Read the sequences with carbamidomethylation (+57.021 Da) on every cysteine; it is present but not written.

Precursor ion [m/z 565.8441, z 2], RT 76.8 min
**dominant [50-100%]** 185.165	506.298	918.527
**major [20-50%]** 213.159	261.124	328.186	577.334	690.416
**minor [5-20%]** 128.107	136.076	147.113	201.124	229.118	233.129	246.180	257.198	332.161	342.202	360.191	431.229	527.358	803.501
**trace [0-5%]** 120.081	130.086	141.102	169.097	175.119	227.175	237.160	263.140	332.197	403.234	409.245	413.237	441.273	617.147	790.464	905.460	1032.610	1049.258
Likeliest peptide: VIDLLAPYVK
Probability: 99%
Modified residues: none | Explained intensity: 92% | Cleavages seen: 8 of 9 | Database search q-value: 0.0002 | From protein: ATP synthase subunit beta (ATPsynbetaL, Q8T4C4) | Protein positions: 233-242
Annotated peaks: 147.11 (y1) | 246.18 (y2) | 409.25 (y3) | 506.30 (y4) | 577.33 (y5) | 690.42 (y6) | 803.50 (y7) | 918.53 (y8) | 213.16 (b2) | 328.19 (b3) | 441.27 (b4) | 130.09 (y1-NH3) | 185.17 (a2) | 141.10 (int AP-CO) | 169.10 (int AP) | 201.12 (int ID-CO) | 227.18 (int LL) | 229.12 (int ID) | 233.13 (int PY-CO) | 261.12 (int PY) | 263.14 (int YV) | 332.16 (int APY) | 342.20 (int IDL) | 360.19 (int PYV) | 413.24 (int DLLA) | 431.23 (int APYV) | 136.08 (immonium Y)

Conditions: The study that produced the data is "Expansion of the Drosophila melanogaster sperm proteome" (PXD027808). The sample analysed here came from Drosophila melanogaster. Sample conditions: strain: w1118; material: sperm from seminal vesicles; time: 7 days old; medium: cornmeal medium. The proteins had been digested by trypsin. Instrument for these spectra: Q Exactive.